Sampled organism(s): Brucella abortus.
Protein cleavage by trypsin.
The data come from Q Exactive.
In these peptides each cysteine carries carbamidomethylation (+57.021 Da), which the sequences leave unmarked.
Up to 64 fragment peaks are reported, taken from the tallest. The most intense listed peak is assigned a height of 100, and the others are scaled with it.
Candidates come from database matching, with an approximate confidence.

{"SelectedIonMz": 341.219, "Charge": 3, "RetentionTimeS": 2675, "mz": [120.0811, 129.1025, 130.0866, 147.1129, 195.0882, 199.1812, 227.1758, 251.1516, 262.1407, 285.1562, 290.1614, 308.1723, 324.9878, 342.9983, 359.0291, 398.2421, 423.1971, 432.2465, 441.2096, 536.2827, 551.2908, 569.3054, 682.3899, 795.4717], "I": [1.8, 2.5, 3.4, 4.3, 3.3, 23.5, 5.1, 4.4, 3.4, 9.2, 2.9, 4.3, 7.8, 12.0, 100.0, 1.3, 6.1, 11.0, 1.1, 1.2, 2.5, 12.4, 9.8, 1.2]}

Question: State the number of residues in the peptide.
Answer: The peptide has 9 residues.

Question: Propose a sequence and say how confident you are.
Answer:
1. LIILHGLDK (0.99)

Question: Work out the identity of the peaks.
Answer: 129.10 is y1-H2O, 130.09 is y1-NH3, 147.11 is y1, 199.18 is a2, 227.18 is b2, 262.14 is y2, 285.16 is y5++, 308.17 is internal LHG, 398.24 is y7++, 423.20 is internal HGLD, 432.25 is y4, 551.29 is y5-H2O, 569.31 is y5, 682.39 is y6, 795.47 is y7